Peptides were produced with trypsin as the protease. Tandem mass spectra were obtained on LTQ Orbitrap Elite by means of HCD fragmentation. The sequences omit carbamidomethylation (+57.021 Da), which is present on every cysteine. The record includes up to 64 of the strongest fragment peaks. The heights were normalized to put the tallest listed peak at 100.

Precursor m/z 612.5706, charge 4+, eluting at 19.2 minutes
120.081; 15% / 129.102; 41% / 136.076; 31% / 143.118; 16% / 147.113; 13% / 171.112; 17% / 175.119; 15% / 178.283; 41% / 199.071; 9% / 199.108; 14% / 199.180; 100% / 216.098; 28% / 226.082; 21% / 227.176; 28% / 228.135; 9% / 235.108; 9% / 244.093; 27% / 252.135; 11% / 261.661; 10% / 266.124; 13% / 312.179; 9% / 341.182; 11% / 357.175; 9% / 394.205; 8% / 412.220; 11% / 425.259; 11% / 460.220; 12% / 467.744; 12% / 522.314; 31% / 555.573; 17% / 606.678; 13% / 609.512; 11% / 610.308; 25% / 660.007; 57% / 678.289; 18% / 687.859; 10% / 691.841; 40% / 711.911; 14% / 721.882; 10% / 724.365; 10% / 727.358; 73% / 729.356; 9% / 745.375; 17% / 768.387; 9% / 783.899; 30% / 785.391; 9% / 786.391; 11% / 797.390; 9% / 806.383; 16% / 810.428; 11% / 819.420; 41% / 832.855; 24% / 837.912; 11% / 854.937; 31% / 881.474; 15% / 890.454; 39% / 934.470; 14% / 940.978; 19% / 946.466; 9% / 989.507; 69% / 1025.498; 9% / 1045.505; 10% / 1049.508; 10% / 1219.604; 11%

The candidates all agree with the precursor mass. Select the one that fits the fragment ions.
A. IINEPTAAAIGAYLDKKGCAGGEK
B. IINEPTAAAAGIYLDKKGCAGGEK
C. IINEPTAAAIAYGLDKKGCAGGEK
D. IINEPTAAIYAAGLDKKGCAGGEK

C, namely IINEPTAAAIAYGLDKKGCAGGEK.

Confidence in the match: 0.99
Fragment assignments:
129.102 y1-H2O
136.076 immonium Y
143.118 int(GL-CO)
147.113 y1
171.112 int(GL)
199.108 int(PT)
199.180 a2
216.098 int(NE-CO)
226.082 int(NE-H2O)
227.176 b2
228.135 int(IN)
235.108 int(AY)
244.093 int(NE)
341.182 int(PTAA)
357.175 int(INE)
412.220 int(PTAAA)
467.744 y9++
610.308 y12++
660.007 y20+++
678.289 y7
691.841 y13++
727.358 y14++
783.899 y15++
806.383 y8
810.428 b8
819.420 y16++
854.937 y17++
881.474 b9
890.454 y18++
934.470 y9
940.978 y19++
989.507 y20++
1045.505 y21-NH3++
1049.508 y10
1219.604 y12